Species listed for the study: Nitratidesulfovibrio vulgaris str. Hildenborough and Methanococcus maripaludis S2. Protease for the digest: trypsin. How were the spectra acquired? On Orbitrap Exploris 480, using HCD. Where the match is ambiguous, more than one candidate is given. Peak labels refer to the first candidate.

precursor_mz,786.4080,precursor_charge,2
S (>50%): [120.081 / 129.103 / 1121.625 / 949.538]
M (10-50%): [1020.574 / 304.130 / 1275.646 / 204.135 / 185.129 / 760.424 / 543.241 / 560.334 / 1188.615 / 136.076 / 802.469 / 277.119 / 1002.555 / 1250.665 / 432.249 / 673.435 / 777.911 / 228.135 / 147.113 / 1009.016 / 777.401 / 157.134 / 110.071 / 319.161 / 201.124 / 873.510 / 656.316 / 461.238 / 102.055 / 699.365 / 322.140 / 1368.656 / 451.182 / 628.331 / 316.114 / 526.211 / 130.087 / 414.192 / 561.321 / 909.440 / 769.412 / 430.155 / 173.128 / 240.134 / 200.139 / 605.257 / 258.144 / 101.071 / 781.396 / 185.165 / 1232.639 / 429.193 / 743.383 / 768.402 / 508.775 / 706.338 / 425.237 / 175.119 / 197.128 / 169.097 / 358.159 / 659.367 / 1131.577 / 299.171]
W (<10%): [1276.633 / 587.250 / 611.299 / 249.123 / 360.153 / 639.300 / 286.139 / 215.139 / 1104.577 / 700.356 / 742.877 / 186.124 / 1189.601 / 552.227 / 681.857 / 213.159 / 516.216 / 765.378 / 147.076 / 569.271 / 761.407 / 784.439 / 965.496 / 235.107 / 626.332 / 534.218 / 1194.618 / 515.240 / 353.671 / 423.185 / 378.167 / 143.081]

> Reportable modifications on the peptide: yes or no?
No modifications to list.

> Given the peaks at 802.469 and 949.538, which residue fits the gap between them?
The gap amounts to 147.069; the matching residue is phenylalanine (F) at residue mass 147.068.

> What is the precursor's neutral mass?
1570.801 Da. Working: subtract the proton mass 1.00728 from the m/z, then multiply by 2.

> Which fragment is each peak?
147.11 -> y1; 204.14 -> y2; 319.16 -> y3; 432.25 -> y4; 560.33 -> y5; 673.44 -> y6; 802.47 -> y7; 949.54 -> y8; 1020.57 -> y9; 1121.63 -> y10; 561.32 -> y10 2+; 1250.67 -> y11; 699.37 -> y12 2+; 742.88 -> y13 2+; 322.14 -> b3; 451.18 -> b4; 552.23 -> b5; 1368.66 -> b12; 129.10 -> y1-H2O; 130.09 -> y1-NH3; 186.12 -> y2-H2O; 1002.56 -> y9-H2O; 1104.58 -> y10-NH3; 1232.64 -> y11-H2O; 304.13 -> b3-H2O; 534.22 -> b5-H2O; 605.26 -> b6-H2O; 147.08 -> a2; 423.19 -> a4; 777.40 -> precursor-H2O 2+; 235.11 -> internal-SF; 249.12 -> internal-FE-CO; 277.12 -> internal-FE; 286.14 -> internal-LDG; 360.15 -> internal-FET-H2O; 378.17 -> internal-FET; 461.24 -> internal-AFEL; 102.06 -> E immonium; 120.08 -> F immonium; 743.38 -> y13 2+ 13C

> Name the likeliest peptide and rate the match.
SSFETAFELKLDGK
Certainty: 0.99